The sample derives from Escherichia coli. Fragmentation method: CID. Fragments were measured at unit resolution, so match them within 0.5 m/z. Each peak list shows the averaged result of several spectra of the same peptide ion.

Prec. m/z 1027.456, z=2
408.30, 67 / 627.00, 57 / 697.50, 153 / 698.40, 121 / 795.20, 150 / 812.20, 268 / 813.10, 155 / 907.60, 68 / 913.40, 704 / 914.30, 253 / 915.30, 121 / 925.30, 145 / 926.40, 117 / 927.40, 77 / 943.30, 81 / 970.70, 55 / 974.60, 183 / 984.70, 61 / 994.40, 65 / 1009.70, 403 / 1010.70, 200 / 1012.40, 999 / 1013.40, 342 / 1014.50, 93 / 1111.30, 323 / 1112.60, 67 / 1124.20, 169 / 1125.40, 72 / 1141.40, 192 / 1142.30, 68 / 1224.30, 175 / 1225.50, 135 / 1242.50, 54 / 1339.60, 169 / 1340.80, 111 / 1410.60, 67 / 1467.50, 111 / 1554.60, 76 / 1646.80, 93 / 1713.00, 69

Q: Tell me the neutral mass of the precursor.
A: With 1.00728 as the proton mass, (m/z − 1.00728) × 2 = 2052.897 Da.

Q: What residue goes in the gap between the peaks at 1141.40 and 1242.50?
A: Between the peaks lies a gap of 101.10, matching threonine (T), for which the residue mass is 101.05.

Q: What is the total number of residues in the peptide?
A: 18 residues.

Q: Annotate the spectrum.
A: 408.30 -> y3, 812.20 -> y6, 913.40 -> y7, 1012.40 -> y8, 1111.30 -> y9, 1224.30 -> y10, 1410.60 -> y12, 1467.50 -> y13, 1554.60 -> y14, 943.30 -> b9, 1141.40 -> b11, 1242.50 -> b12, 1646.80 -> b15, 795.20 -> y6-NH3, 994.40 -> y8-H2O, 627.00 -> b6-NH3, 925.30 -> b9-H2O, 1339.60 -> y11 or b13-H2O, 813.10 -> y6 isotope, 914.30 -> y7 isotope, 1013.40 -> y8 isotope, 1142.30 -> b11 isotope

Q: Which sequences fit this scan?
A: QIEESGADLVVTDC(+57.02)ETC(+57.02)K (confidence 0.99)

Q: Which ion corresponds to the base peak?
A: The peak at m/z 1012.40 is assigned to y8, which represents the last 8 residues (VTDCETCK), charge 1+.